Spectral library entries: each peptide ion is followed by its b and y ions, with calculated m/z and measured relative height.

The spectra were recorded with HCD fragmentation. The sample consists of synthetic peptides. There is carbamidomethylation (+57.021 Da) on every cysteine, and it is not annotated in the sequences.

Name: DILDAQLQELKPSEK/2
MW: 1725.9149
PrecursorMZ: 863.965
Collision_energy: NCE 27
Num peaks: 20
147.113 33 y1
229.118 43 b2
363.187 19 y3
457.229 30 b4
460.240 100 y4
528.266 27 b5
588.335 33 y5
635.854 38 y11(2+)
656.325 16 b6
693.367 21 y12(2+)
749.909 42 y13(2+)
769.409 24 b7
830.462 23 y7
958.520 34 y8
1026.510 24 b9
1071.604 37 y9
1139.594 14 b10
1199.663 29 y10
1270.700 17 y11
1385.727 30 y12

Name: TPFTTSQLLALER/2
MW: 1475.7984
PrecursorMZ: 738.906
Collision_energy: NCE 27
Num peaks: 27
175.119 16 y1
199.108 40 b2
304.162 15 y2
346.176 46 b3
417.246 19 y3
447.224 33 b4
488.283 47 y4
515.798 2 y9(2+)
548.271 10 b5
566.322 2 y10(2+)
601.367 41 y5
635.304 3 b6
639.856 13 y11(2+)
688.383 88 y12(2+)
714.451 37 y6
763.362 8 b7
842.509 34 y7
876.446 11 b8
929.541 81 y8
989.530 8 b9
1030.589 96 y9
1060.567 5 b10
1131.637 100 y10
1173.651 2 b11
1278.705 68 y11
1302.694 2 b12
1375.758 2 y12

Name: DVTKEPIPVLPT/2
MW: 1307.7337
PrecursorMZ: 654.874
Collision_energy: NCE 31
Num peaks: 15
120.066 1 y1
215.103 2 b2
217.118 100 y2
316.150 1 b3
330.202 7 y3
440.742 4 b8(2+)
444.245 2 b4
526.324 3 y5
573.288 9 b5
670.341 2 b6
783.425 17 b7
880.477 1 b8
979.546 14 b9
1092.630 14 b10
1094.646 1 y10

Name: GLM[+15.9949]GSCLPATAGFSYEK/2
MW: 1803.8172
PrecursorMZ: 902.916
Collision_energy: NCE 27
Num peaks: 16
147.113 3 y1
171.113 4 b2
318.148 6 b3
375.170 5 b4
462.202 3 b5
526.251 10 y4
622.232 5 b6
730.341 13 y6
735.316 11 b7
801.378 8 y7
817.863 6 y15(2+)
1070.515 100 y10
1183.599 16 y11
1343.630 18 y12
1430.662 7 y13
1487.683 19 y14

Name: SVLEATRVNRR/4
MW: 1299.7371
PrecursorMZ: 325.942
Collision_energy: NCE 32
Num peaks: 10
175.119 100 y1
187.108 9 b2
291.511 8 y7(3+)
334.525 10 y8(3+)
372.220 16 y9(3+)
428.748 15 b8(2+)
436.762 45 y7(2+)
501.284 54 y8(2+)
544.331 4 y4
557.826 8 y9(2+)

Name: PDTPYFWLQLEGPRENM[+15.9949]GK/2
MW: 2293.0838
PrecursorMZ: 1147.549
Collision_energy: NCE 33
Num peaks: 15
213.087 65 b2
314.135 89 b3
574.251 22 b5
594.255 27 y5
721.319 16 b6
904.431 100 y8
942.459 15 y15(2+)
990.985 69 y16(2+)
1033.473 46 y9
1041.509 17 y17(2+)
1146.557 27 y10
1148.541 67 b9
1274.616 26 y11
1387.700 52 y12
1573.779 20 y13